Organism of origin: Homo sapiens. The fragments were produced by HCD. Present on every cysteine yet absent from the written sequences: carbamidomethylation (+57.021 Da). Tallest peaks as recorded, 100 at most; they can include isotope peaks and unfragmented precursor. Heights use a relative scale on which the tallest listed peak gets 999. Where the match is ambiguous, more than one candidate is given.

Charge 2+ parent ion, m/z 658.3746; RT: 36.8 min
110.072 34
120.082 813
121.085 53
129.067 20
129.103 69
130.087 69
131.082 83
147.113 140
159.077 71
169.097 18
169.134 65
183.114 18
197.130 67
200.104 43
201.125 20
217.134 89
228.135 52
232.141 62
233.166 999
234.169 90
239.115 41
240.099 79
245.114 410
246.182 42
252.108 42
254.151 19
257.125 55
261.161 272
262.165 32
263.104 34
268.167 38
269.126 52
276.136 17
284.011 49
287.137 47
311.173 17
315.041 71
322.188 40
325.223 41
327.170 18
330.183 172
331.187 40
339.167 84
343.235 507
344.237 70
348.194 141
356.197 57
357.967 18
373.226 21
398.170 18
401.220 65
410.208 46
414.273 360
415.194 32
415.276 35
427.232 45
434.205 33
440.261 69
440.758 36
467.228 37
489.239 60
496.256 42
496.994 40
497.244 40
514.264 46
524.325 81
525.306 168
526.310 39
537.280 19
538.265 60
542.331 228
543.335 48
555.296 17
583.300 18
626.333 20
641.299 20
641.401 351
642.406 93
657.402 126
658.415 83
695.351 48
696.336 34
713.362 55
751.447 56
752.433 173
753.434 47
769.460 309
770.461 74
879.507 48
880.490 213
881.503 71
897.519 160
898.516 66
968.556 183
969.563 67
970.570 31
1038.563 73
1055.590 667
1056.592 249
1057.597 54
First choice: FLSAQQVQAPVK
Match confidence: almost certain
Lower-ranked matches: none found
Formula: C60H98N16O17
Explained intensity: 77%
Bond coverage: 10 of 11
Source protein: Protein-arginine deiminase type-4 (PADI4, Q9UM07)
Peaks accounted for:
F immonium	120.082
F immonium iso1	121.085
y1-H2O	129.103
y1-NH3	130.087
SA-CO internal	131.082
y1	147.113
SA internal	159.077
AP internal	169.097
PV-CO internal	169.134
LS-H2O internal	183.114
PV internal	197.130
AQ internal	200.104
LS internal	201.125
QV internal	228.135
a2	233.166
a2 iso1	234.169
y2	246.182
QQ internal	257.125
b2	261.161
b2 iso1	262.165
APV internal	268.167
SAQ-H2O internal	269.126
SAQ internal	287.137
y3-H2O	325.223
b3-H2O	330.183
b3-H2O iso1	331.187
y3	343.235
y3 iso1	344.237
b3	348.194
QQV internal	356.197
b4-H2O	401.220
y4	414.273
SAQQ internal	415.194
y4 iso1	415.276
AQQV internal	427.232
y5-NH3	525.306
y5-NH3 iso1	526.310
y5	542.331
y5 iso1	543.335
y6	641.401
y6 iso1	642.406
y7-NH3	752.433
y7-NH3 iso1	753.434
y7	769.460
y7 iso1	770.461
y8-NH3	880.490
y8	897.519
y8 iso1	898.516
y9	968.556
y9 iso1	969.563
y9 iso2	970.570
y10-NH3	1038.563
y10	1055.590
y10 iso1	1056.592
y10 iso2	1057.597